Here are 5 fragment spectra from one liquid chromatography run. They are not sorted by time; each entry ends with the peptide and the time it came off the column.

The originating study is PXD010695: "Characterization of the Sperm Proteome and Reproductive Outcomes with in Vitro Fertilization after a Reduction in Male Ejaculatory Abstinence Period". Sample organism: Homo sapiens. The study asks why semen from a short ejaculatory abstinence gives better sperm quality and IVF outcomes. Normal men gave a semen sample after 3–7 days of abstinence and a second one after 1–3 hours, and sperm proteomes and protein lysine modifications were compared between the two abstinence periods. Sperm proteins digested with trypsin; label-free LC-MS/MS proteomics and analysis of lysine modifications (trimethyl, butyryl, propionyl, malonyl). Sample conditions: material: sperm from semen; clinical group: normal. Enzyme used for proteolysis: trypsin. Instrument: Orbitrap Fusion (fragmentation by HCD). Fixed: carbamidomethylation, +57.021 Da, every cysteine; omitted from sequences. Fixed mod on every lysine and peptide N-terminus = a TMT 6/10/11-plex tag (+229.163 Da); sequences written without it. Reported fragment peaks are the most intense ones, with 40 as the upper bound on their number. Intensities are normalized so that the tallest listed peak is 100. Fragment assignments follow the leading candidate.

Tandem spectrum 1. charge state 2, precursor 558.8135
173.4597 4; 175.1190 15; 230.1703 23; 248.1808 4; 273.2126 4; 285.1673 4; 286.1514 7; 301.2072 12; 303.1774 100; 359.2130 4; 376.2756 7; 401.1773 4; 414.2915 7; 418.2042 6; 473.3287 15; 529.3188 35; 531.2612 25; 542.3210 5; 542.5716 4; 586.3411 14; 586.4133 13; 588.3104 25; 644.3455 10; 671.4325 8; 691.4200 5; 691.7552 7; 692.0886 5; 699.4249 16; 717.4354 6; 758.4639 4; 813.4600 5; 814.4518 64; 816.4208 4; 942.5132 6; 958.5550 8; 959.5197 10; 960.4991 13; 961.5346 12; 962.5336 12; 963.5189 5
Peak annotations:
- y1, 175.1190
- y2, 303.1774
- y3, 418.2042
- y5, 588.3104
- y7, 816.4208
- b1, 301.2072
- b2, 414.2915
- b3, 529.3188
- b4, 586.3411
- b5, 699.4249
- b6, 814.4518
- b7, 942.5132
- y2-H2O, 285.1673
- y2-NH3, 286.1514
- y3-NH3, 401.1773
- a1, 273.2126
- a5, 671.4325
- cleaved tag, 230.1703
Sequence: AIDGIN[Deamidated]QR
Probability: 0.99
RT: 16.8 min

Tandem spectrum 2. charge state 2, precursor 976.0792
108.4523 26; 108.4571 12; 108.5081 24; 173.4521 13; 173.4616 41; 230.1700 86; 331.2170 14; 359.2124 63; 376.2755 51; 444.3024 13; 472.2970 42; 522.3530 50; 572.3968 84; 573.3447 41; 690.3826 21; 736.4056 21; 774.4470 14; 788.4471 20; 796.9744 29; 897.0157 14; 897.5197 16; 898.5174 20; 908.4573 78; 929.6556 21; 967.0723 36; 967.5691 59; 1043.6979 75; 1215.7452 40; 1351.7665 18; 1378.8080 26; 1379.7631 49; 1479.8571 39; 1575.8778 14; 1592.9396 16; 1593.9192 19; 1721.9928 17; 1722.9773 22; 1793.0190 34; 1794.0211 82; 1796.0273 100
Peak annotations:
- y1, 376.2755
- y3, 572.3968
- y4, 929.6556
- y5, 1043.6979
- y5++, 522.3530
- y7, 1215.7452
- y8, 1378.8080
- y9, 1479.8571
- y10, 1592.9396
- y10++, 796.9744
- b1, 359.2124
- b2, 472.2970
- b3, 573.3447
- b4, 736.4056
- b6, 908.4573
- b8, 1379.7631
- b8++, 690.3826
- b10, 1575.8778
- b10++, 788.4471
- a1, 331.2170
- a2, 444.3024
- a8, 1351.7665
- parent-H2O++, 967.0723
- parent-NH3++, 967.5691
- cleaved tag, 230.1700
Sequence: EITYGN[Deamidated]NKPVK
Probability: 0.99
RT: 18.8 min

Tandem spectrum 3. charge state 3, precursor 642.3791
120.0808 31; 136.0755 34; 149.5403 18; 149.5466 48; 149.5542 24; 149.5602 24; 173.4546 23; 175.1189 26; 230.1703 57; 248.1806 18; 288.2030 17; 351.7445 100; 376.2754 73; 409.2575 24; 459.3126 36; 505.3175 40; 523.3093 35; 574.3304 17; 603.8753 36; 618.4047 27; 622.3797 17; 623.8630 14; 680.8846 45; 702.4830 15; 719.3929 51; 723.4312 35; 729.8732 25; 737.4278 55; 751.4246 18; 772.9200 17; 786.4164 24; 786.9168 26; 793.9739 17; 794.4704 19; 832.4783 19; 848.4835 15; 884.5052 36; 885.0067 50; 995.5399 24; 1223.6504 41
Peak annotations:
- y1, 175.1189
- y4, 702.4830
- y4++, 351.7445
- y5++, 409.2575
- y8++, 603.8753
- b5, 719.3929
- b6, 832.4783
- b7, 995.5399
- b9, 1223.6504
- y11-H2O++, 737.4278
- imm(F), 120.0808
- imm(Y), 136.0755
- cleaved tag, 230.1703
Sequence: FGGIDLYIN[Deamidated]GIKR
Probability: 0.98
RT: 31.3 min

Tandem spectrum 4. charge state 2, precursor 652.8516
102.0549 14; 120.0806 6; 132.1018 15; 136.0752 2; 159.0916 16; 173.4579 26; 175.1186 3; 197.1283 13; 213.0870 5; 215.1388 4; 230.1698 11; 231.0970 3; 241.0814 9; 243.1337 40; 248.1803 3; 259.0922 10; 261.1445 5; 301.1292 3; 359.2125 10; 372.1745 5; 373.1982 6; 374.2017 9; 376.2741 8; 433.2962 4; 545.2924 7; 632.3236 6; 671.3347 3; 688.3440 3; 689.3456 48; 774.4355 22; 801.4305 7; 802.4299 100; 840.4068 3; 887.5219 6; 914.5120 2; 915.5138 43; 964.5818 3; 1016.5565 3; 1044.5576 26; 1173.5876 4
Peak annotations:
- y1, 132.1018
- y2, 261.1445
- b1, 359.2125
- b2, 545.2924
- b3, 632.3236
- b4, 689.3456
- b5, 802.4299
- b6, 915.5138
- b7, 1044.5576
- y2-H2O, 243.1337
- y3-H2O, 372.1745
- b4-H2O, 671.3347
- a5, 774.4355
- a6, 887.5219
- a7, 1016.5565
- EE-CO internal, 231.0970
- EE-H2O internal, 241.0814
- EE internal, 259.0922
- imm(E), 102.0549
- imm(W), 159.0916
- cleaved tag, 230.1698
Sequence: EWSGLLEEL
Probability: 0.99
RT: 37.0 min

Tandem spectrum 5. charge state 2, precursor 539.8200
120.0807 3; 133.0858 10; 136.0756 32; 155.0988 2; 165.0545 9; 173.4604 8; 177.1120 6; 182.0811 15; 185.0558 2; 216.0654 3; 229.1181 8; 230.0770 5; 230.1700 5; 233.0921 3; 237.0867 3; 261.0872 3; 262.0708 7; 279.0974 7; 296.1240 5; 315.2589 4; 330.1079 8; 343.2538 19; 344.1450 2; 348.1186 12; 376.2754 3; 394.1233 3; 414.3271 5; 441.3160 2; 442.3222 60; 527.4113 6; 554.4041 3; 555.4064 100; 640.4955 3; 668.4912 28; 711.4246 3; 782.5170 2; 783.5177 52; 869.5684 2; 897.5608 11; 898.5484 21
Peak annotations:
- y1, 182.0811
- y2, 296.1240
- b1, 343.2538
- b2, 442.3222
- b3, 555.4064
- b4, 668.4912
- b5, 783.5177
- b6, 897.5608
- y2-NH3, 279.0974
- y3-NH3, 394.1233
- a1, 315.2589
- a2, 414.3271
- a3, 527.4113
- a4, 640.4955
- a6, 869.5684
- LD internal, 229.1181
- DN internal, 230.0770
- imm(Y), 136.0756
- cleaved tag, 230.1700
Sequence: LVILDNY
Probability: 0.99
RT: 33.9 min